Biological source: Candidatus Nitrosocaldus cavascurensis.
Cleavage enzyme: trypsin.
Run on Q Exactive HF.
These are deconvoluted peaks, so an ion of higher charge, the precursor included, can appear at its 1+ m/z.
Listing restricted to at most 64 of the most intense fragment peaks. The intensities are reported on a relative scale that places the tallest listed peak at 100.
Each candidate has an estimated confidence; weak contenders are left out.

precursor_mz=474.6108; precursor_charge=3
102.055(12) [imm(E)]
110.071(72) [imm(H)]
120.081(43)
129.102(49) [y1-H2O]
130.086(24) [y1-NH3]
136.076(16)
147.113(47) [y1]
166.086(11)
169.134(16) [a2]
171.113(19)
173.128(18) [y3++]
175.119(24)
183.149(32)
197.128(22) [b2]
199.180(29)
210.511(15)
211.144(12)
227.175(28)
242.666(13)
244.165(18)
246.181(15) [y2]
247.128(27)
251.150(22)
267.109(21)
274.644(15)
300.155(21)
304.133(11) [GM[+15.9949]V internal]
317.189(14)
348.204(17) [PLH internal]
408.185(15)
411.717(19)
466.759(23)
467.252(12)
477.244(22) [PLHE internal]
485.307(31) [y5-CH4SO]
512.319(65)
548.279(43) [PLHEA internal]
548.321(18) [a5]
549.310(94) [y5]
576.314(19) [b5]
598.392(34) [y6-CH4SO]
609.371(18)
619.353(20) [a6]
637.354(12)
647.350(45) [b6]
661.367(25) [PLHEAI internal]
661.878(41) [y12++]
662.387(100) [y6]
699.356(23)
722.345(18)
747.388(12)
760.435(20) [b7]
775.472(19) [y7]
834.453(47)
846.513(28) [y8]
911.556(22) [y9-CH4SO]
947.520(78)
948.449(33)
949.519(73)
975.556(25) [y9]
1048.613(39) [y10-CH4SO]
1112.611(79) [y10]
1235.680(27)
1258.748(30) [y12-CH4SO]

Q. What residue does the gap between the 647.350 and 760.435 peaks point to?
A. The residue mass of leucine or isoleucine (L/I) is 113.084, which matches the gap of 113.085.

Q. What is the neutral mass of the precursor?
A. Applying (m/z − 1.00728) × 3 yields 1420.811 Da.

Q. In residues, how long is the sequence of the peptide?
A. It contains 13 residues.

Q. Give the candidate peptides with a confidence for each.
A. VPLHEAILGM[+15.9949]VVK 0.99

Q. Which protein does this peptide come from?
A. Elongation factor 2 (fusA, A0A2K5AS18), residues 207 to 219.

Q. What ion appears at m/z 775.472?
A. At m/z 775.472 the ion is y7, which denotes the last 7 residues (ILGMVVK), charge 1+.

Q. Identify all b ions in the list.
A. b2, b5, b6 and b7.